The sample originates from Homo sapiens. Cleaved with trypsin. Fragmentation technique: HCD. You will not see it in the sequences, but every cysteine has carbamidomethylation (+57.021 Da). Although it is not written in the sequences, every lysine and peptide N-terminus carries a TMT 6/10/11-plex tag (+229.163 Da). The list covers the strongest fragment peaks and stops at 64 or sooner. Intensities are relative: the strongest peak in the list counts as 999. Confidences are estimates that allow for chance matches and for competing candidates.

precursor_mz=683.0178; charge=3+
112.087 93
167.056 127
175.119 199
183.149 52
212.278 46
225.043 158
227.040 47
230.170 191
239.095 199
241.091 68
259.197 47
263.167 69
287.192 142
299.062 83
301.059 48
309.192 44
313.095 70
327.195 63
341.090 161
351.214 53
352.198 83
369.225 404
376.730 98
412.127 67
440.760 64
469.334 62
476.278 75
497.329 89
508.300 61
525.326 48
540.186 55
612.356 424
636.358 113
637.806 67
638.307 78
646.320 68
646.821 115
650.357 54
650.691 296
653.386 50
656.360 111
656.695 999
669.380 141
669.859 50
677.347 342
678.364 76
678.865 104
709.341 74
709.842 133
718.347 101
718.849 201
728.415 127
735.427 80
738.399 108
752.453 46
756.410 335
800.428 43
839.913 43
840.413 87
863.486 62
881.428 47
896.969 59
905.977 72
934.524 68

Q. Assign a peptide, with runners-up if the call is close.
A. GPLDGSPY(ph)AQVQRPPR
Posterior probability: 99%

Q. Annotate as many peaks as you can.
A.
ion	m/z
imm R-NH3	112.087
y1	175.119
cleaved tag	230.170
a1	259.197
y4^2+	263.167
b1	287.192
internal PY(ph)-CO	313.095
y5^2+	327.195
internal PY(ph)	341.090
y3-H2O	351.214
y3-NH3	352.198
y3	369.225
y6^2+	376.730
internal PY(ph)A	412.127
y7^2+	440.760
a3	469.334
y8^2+	476.278
b3	497.329
y4-NH3	508.300
y4	525.326
internal PY(ph)AQ	540.186
b4	612.356
y5-NH3	636.358
y10-NH3^2+	637.806
y10-NH3^2+ iso1	638.307
y10^2+	646.320
precursor-H3PO4^3+	650.357
y5	653.386
b5	669.380
precursor-NH3^3+	677.347
y12-H2O^2+	709.341
y12^2+	718.347
a6	728.415
y6-NH3	735.427
b6-H2O	738.399
y6	752.453
b6	756.410
b13^2+	839.913
y7-NH3	863.486
y8-NH3	934.524